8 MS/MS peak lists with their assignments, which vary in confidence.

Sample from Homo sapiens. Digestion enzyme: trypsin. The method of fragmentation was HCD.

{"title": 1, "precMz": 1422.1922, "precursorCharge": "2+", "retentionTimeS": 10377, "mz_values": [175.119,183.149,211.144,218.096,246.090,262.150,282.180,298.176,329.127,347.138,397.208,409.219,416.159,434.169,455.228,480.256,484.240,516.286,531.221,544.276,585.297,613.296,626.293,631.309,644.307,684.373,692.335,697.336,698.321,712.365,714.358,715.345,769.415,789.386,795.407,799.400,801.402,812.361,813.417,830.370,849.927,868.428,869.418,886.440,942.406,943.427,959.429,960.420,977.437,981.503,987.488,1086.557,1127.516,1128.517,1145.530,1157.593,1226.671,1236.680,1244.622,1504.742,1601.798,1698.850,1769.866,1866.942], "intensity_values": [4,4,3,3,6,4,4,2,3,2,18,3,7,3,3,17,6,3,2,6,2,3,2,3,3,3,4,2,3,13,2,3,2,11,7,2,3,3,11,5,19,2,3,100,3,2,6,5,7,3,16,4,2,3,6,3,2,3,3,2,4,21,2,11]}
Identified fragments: 175.119: y1; 183.149: int(PI-CO); 211.144: int(PI); 218.096: a2; 246.090: b2; 262.150: y2; 282.180: int(PIA); 298.176: int(SPI); 329.127: b3-H2O; 347.138: b3; 397.208: int(PIAD); 409.219: y3; 416.159: b4-H2O; 434.169: b4; 455.228: int(PPPY); 480.256: y4; 531.221: b5; 544.276: int(PIADF); 613.296: int(PPPYSA); 626.293: b6-H2O; 644.307: b6; 692.335: y6; 697.336: b7-H2O; 698.321: b7-NH3; 715.345: b7; 789.386: y7; 801.402: y15++; 812.361: b8-H2O; 830.370: b8; 849.927: y16++; 868.428: y8-H2O; 869.418: y8-NH3; 886.440: y8; 959.429: b9-H2O; 960.420: b9-NH3; 977.437: b9; 987.488: y9; 1086.557: y10; 1127.516: b11-H2O; 1145.530: b11; 1157.593: y11; 1244.622: y12; 1504.742: y14; 1601.798: y15; 1698.850: y16; 1866.942: y18
Candidate sequences:
1) NMTSPIADFPAPPPYSAVTPPPDAFSR 99%

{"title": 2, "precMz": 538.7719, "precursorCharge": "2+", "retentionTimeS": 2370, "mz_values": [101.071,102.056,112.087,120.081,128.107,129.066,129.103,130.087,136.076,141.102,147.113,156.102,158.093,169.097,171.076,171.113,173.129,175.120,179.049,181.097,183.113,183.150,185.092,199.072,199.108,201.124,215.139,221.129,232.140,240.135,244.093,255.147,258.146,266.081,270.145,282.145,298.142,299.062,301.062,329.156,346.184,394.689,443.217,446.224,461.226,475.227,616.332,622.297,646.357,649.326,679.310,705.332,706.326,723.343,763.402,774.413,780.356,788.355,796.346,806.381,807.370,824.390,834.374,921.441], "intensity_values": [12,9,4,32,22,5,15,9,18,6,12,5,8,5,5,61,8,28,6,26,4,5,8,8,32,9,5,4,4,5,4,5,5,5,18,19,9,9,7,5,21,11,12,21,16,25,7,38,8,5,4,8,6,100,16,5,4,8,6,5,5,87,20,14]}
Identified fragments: 102.056: E immonium; 112.087: R-NH3 immonium; 120.081: F immonium; 128.107: a1; 156.102: b1; 158.093: y1-NH3; 171.113: int(PT-CO); 175.120: y1; 181.097: int(PT-H2O); 199.108: int(PT); 232.140: y2; 244.093: int(EN); 329.156: y3-NH3; 346.184: y3; 461.226: y8++; 475.227: y4; 622.297: y5; 705.332: y6-H2O; 723.343: y6; 806.381: y7-H2O; 807.370: y7-NH3; 824.390: y7; 921.441: y8
Candidate sequences:
1) (+42.01)-IPTTFENGR 99%

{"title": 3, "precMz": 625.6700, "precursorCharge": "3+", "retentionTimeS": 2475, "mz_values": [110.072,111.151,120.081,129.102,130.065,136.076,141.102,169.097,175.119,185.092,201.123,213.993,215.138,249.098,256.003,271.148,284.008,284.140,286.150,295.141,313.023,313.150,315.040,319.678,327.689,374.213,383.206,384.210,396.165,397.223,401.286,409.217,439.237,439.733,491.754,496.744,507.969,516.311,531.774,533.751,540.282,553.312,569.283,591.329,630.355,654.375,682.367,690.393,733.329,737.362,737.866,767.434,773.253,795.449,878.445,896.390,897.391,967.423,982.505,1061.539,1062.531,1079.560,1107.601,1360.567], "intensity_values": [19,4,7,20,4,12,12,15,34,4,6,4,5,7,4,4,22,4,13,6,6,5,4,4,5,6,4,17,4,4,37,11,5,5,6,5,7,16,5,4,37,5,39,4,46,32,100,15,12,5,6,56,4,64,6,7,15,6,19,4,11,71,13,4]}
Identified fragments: 110.072: H immonium; 175.119: y1; 185.092: int(PS); 284.140: int(PW); 286.150: b2; 295.141: int(PSQ-H2O); 313.150: int(PSQ); 383.206: b3; 384.210: y6++; 397.223: int(PWL); 401.286: y3; 439.237: y7-H2O++; 491.754: y8++; 516.311: y4; 531.774: y9-NH3++; 540.282: y9++; 569.283: b4; 630.355: y5; 654.375: a5; 682.367: b5; 737.362: b12++; 737.866: b12++ iso1; 795.449: b6; 878.445: y7-NH3; 982.505: y8; 1061.539: y9-H2O; 1062.531: y9-NH3; 1079.560: y9; 1107.601: b9
Candidate sequences:
1) REPWLLPSQHNDIIR with an M+1 precursor 90%

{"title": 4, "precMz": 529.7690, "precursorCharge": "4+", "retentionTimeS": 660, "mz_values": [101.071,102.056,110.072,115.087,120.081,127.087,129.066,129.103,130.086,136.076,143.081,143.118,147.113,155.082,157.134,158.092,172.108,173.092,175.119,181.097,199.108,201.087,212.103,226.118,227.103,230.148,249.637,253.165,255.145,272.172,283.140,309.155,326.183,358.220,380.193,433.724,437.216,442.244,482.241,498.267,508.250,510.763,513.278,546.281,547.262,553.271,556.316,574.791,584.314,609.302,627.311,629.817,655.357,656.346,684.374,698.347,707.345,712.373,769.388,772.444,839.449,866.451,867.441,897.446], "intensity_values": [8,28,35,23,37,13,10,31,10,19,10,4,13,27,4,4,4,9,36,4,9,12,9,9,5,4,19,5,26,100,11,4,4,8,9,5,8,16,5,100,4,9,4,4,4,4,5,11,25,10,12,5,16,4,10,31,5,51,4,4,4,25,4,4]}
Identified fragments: 101.071: int(AG-CO); 102.056: E immonium; 115.087: int(AA-CO); 127.087: b2-NH3++; 129.066: int(AG); 143.081: int(AA); 155.082: int(GP); 158.092: y1-NH3; 173.092: int(AE-CO); 175.119: y1; 199.108: int(EP-CO); 201.087: int(AE); 212.103: int(GPG); 226.118: int(AGP); 227.103: int(EP); 249.637: y4++; 253.165: b2-NH3; 255.145: y2-NH3; 272.172: y2; 283.140: int(AGPG); 309.155: int(GPGP); 380.193: int(PGPGA); 433.724: b10++; 437.216: int(PGPGAG); 442.244: b4; 498.267: y4; 510.763: b12++; 513.278: b5; 546.281: b13++; 556.316: a6; 574.791: b14++; 584.314: b6; 609.302: y5-H2O; 627.311: y5; 629.817: b16-H2O++; 655.357: b7; 684.374: a8; 698.347: y6; 712.373: b8; 769.388: y7; 866.451: b10; 897.446: y9
Candidate sequences:
1) LRGDAAAGPGPGAGAGAAAEPEPR 99%

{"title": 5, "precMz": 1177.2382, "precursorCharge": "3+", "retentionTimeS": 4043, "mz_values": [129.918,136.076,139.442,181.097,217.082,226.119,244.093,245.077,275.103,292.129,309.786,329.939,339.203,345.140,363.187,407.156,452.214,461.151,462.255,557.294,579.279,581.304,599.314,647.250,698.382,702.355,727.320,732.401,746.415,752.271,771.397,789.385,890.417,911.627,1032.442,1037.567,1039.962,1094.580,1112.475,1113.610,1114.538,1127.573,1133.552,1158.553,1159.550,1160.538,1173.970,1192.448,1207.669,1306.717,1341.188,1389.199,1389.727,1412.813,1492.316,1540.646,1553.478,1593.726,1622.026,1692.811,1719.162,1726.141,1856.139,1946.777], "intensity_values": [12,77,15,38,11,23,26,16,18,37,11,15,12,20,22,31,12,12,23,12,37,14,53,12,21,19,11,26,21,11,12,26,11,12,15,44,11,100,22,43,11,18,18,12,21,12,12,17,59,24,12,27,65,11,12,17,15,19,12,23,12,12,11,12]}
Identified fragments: 136.076: Y immonium; 217.082: int(DT); 226.119: int(PQ); 244.093: int(QD); 245.077: int(DE); 275.103: b2-NH3; 292.129: b2; 345.140: int(TNE); 363.187: y3; 407.156: b3; 452.214: int(PPQE); 461.151: int(DEDT); 462.255: y4; 581.304: y5-H2O; 599.314: y5; 698.382: y6; 702.355: int(PPQEHI); 727.320: b12++; 752.271: b6; 1037.567: y9; 1094.580: y10; 1112.475: b19++; 1207.669: y11; 1306.717: y12; 1341.188: y24++; 1389.727: y25++; 1540.646: b13
Candidate sequences:
1) YQDEDTPPQEHISPQ(+0.98)ITNEVIGPELVHVSEK 50%
2) YQDEDTPPQEHISPQITN(+0.98)EVIGPELVHVSEK 40%
These differ only in where the modification sits.

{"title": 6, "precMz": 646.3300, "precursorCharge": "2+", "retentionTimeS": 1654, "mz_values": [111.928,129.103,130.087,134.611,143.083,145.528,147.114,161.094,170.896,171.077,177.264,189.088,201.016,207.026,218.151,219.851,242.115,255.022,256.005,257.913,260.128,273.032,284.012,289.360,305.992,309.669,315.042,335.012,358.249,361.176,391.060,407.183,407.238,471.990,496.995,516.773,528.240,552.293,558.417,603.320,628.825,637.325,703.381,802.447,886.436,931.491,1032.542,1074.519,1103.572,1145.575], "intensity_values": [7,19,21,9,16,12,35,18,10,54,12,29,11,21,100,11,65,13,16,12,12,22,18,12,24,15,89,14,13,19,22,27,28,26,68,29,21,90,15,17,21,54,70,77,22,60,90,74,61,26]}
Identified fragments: 129.103: y1-H2O; 130.087: y1-NH3; 147.114: y1; 161.094: a2; 171.077: b2-H2O; 189.088: b2; 218.151: y2; 242.115: b3-H2O; 260.128: b3; 361.176: b4; 516.773: y9++; 552.293: y10++; 637.325: prec-H2O++; 703.381: y6; 802.447: y7; 931.491: y8; 1032.542: y9; 1074.519: b10; 1103.572: y10
Candidate sequences:
1) STATEVAREEAK 90%

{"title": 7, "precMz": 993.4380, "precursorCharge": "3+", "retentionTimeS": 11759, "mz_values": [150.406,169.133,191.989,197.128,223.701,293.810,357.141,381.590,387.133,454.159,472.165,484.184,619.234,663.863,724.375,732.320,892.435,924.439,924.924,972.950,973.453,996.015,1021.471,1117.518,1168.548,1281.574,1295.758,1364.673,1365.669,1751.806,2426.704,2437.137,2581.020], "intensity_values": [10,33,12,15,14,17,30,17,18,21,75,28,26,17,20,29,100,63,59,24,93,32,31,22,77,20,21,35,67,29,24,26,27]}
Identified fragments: 357.141: int(PGSD); 387.133: int(PEC(+57.02)); 892.435: y7; 924.439: y15++; 972.950: y16++; 1021.471: y8; 1168.548: y9; 1281.574: y22-NH3++; 1364.673: y11
Candidate sequences:
1) (+42.01)-MEPGSDDFLPPPEC(+57.02)PVFEPSWAEFR 90%

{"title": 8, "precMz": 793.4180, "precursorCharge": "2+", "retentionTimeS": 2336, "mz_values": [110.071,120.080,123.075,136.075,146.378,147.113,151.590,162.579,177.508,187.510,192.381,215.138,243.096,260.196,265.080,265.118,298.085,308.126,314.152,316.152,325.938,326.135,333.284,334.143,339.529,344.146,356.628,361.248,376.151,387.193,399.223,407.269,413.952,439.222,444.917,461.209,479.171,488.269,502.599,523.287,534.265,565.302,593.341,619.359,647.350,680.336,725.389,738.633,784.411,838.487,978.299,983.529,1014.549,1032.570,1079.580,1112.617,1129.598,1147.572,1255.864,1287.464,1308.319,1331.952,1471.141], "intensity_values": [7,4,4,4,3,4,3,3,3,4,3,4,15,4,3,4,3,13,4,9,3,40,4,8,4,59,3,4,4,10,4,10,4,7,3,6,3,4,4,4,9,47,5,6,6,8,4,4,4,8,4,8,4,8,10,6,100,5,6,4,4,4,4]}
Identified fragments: 110.071: H immonium; 136.075: Y immonium; 147.113: y1; 215.138: int(TI); 243.096: b2; 260.196: y2; 265.118: int(YT); 316.152: a3; 326.135: b3-H2O; 344.146: b3; 361.248: y3; 439.222: b4-H2O; 488.269: y8++; 565.302: y10++; 593.341: y5-H2O; 725.389: y6; 784.411: prec-H2O++; 1014.549: y9-H2O; 1129.598: y10
Candidate sequences:
1) (+42.01)-EATIPGHLNSYTIK 99%